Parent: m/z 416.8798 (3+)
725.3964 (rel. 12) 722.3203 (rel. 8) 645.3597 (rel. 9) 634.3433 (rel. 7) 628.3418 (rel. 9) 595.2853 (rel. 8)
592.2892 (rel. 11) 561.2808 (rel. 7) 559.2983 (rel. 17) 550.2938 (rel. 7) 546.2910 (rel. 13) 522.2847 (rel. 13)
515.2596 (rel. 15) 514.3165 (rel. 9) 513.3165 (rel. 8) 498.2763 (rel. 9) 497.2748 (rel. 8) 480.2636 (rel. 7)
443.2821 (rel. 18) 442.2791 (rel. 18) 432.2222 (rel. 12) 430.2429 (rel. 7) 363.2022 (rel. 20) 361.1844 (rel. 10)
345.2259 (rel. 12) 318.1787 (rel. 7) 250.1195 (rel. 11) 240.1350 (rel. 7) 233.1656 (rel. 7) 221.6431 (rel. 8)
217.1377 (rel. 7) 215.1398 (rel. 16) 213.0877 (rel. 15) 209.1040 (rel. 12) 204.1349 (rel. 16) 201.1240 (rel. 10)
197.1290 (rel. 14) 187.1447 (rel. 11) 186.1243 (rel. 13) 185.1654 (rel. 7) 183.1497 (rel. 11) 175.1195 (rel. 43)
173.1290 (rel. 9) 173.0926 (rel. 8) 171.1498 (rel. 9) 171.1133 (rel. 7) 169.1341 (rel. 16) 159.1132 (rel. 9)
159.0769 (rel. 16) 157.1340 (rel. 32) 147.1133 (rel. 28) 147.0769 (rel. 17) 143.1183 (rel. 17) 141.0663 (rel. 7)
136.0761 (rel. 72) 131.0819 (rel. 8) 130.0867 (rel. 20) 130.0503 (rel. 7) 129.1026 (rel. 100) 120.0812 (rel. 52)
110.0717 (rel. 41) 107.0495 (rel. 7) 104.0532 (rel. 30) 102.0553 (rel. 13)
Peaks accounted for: imm E at 102.0553, imm M at 104.0532, y1-H2O at 129.1026, y1-NH3 at 130.0867, y1 at 147.1133, y2-H2O at 186.1243, y2 at 204.1349, y3 at 318.1787, y9^2+ at 480.2636, y5 at 546.2910, y11-H2O^2+ at 550.2938, y11^2+ at 559.2983, y6 at 645.3597
Best hit: MGTGEKVDINGK
ID confidence: 0.99
Modifications: none; Error: -0.3 ppm; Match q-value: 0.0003; Observed mass: 1247.618 Da; Order not shown by the fragments: G2-T3, G4-K6, D8-I9

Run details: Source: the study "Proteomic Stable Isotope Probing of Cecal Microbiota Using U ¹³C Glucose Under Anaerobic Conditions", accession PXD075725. Sample conditions: organism: mouse cecal microbiota; treatment: 100% U-13C glucose labelling; medium: deoxygenated M9 medium with 0.3 g/L sodium thioglycolate; setting: anaerobic incubation. Proteolysis was carried out with trypsin. The mass spectrometer used was Orbitrap Fusion Lumos, with HCD as the fragmentation method.